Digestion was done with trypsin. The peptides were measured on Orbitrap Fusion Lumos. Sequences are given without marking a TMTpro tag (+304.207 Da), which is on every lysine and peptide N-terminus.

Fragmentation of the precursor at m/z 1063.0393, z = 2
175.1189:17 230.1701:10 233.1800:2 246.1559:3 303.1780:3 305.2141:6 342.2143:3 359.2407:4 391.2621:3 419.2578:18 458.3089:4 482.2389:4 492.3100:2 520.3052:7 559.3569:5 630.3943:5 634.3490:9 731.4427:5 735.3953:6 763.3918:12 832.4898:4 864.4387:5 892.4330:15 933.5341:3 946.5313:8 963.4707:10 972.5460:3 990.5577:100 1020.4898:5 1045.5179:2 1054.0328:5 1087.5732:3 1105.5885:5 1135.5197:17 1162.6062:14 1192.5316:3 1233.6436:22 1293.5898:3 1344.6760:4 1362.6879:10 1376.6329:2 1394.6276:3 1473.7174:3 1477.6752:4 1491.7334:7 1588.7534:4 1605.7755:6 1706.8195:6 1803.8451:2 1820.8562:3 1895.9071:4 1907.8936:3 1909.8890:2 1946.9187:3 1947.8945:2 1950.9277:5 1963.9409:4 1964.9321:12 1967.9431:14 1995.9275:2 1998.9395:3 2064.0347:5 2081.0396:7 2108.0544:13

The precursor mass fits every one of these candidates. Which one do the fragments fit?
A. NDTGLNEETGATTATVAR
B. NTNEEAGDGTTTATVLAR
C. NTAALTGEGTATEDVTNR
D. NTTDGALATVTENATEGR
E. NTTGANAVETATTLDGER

B
Matched b and y ions: 5 for A, 28 for B, 8 for C, 7 for D and 9 for E.

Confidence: very strong, 99%
Identified fragments:
ion	m/z
y10	990.5577
y13	1233.6436
b1	419.2578
y1	175.1189
b8	1135.5197
b5	892.4330
y12	1162.6062
b4	763.3918
y14	1362.6879
b6	963.4707
b3	634.3490
y15	1491.7334
b2	520.3052
y17	1706.8195
a4	735.3953
intact tag	305.2141
y16	1605.7755
y7	731.4427
parent-H2O^2	1054.0328
a5	864.4387
y6	630.3943
y11	1105.5885
y5	559.3569
b7	1020.4898
y8	832.4898
y3	359.2407
y16-NH3	1588.7534
y4	458.3089
y14-H2O	1344.6760
b12-H2O	1477.6752
b10	1293.5898
y10-H2O	972.5460
y2	246.1559
a1	391.2621
y11-H2O	1087.5732
b11	1394.6276
y9	933.5341
b9	1192.5316
y15-H2O	1473.7174
y3-NH3	342.2143
a2	492.3100
b11-H2O	1376.6329